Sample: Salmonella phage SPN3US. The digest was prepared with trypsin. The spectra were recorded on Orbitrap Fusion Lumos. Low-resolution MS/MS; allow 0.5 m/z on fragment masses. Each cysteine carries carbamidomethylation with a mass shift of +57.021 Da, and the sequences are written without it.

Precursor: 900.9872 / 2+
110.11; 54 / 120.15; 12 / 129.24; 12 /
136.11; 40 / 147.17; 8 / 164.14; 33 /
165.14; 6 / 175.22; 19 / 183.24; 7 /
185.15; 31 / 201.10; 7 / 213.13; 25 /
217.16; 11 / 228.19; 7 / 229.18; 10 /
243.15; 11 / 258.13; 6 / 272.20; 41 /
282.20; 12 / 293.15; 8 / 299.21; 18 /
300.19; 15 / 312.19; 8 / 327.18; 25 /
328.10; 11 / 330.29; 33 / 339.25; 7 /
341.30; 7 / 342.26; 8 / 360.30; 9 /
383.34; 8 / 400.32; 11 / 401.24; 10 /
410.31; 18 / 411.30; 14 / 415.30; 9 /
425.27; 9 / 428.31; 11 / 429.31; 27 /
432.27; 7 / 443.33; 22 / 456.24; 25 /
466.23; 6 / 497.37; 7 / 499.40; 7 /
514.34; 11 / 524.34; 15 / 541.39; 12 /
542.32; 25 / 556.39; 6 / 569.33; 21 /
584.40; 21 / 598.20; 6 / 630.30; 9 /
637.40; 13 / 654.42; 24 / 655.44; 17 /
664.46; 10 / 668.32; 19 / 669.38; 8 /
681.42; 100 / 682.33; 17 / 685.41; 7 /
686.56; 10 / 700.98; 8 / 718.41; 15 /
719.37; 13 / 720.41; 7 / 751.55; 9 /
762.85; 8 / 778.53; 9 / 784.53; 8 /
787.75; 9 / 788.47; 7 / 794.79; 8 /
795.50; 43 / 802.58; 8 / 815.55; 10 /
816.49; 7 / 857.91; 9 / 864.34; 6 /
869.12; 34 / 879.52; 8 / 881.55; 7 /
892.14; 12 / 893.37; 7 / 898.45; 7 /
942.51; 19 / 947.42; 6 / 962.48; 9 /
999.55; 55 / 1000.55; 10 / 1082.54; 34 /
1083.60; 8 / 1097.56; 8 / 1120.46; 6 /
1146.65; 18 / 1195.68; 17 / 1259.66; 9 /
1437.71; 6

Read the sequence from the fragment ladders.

A precursor at m/z 900.9872 with charge 2+ means a neutral mass of 1799.960 Da.

The y series is read from the C-terminus and starts from water plus a proton (19.018):
y1 175.22: +156.20 = R
y3 400.32: +225.10 = maybe K/Q + P; order not shown
y5 584.40: +184.08 = maybe A + L/I, or P + S; order not shown
y6 681.42: +97.02 = P
y7 795.50: +114.08 = N
y8 942.51: +147.01 = F
y9 999.55: +57.04 = G
y10 1146.65: +147.10 = a mass that would fit F, or M(+15.99)
y11 1259.66: +113.01 = L/I
MH+ minus the last y ion: 541.31 = an unassigned stretch

Reading from the N-terminal end, the b series starts at a proton (1.007):
b2 213.13: +212.12 = maybe D + P, or L/I + V; order not shown
b3 300.19: +87.06 = S
b4 429.31: +129.12 = E
b5 542.32: +113.01 = L/I
b6 655.44: +113.12 = L/I
b7 802.58: +147.14 = a mass that would fit F, or M(+15.99)
b 1120.46: +317.88 = an unassigned stretch

These singly charged ions give only part of the sequence: [212.12]SELL[147.14]GFNP[184.08][225.10]R. L is written for L/I.

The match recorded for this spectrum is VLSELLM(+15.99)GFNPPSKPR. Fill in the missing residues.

- VL: calculated 212.152, observed 212.12
- M(+15.99): calculated 147.035, observed 147.14
- PS: calculated 184.085, observed 184.08
- KP: calculated 225.148, observed 225.10
Its calculated mass is 1799.960 Da, and the precursor gives 1799.960.

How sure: very strong
Labelled peaks: y1 (175.22); y3 (400.32); y5 (584.40); y6 (681.42); y7 (795.50); y8 (942.51); y9 (999.55); y10 (1146.65); y11 (1259.66); y11(2+) (630.30); y13(2+) (751.55); b2 (213.13); b3 (300.19); b4 (429.31); b5 (542.32); b6 (655.44); b7 (802.58); b10 (1120.46); y3-17 (383.34); b3-18 (282.20); b5-18 (524.34); b6-18 (637.40); b7-18 (784.53); a2 (185.15); a5 (514.34); y2 or a3 (272.20); precursor-18(2+) (892.14); Imm-F (120.15); y6 iso1 (682.33); y9 iso1 (1000.55)